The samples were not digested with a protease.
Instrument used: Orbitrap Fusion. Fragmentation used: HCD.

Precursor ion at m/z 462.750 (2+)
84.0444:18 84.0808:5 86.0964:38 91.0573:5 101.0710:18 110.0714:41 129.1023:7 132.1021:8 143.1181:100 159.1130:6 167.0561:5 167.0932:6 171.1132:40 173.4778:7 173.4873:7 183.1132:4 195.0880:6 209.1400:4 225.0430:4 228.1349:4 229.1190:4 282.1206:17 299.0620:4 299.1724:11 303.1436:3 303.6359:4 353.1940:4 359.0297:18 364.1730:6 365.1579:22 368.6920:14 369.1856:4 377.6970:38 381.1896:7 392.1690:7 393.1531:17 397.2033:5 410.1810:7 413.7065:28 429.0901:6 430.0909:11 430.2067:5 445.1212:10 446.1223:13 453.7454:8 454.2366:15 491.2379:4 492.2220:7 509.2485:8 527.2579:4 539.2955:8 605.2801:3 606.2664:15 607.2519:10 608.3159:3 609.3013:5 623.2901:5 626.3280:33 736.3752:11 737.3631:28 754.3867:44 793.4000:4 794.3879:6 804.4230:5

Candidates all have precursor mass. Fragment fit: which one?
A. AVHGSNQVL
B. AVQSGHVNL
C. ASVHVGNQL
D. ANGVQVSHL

The answer is B. Matched b and y ions by option: 6 for A, 9 for B, 3 for C and 4 for D.

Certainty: near certain, 99%
Assigned peaks: 84.0444 [imm(Q-17)], 86.0964 [imm(L/I)], 101.0710 [imm(Q)], 110.0714 [imm(H)], 132.1021 [y1], 143.1181 [a2], 167.0932 [int(GH-28)], 171.1132 [b2], 195.0880 [int(GH)], 228.1349 [y2-18], 229.1190 [y2-17], 282.1206 [int(SGH)], 299.1724 [b3], 368.6920 [y7-18^2], 369.1856 [y7-17^2], 377.6970 [y7^2], 381.1896 [int(SGHV)], 397.2033 [b8^2], 410.1810 [int(QSGH)], 453.7454 [precursor-18^2], 454.2366 [precursor-17^2], 539.2955 [y5], 608.3159 [y6-18], 609.3013 [y6-17], 626.3280 [y6], 736.3752 [y7-18], 737.3631 [y7-17], 754.3867 [y7], 793.4000 [b8]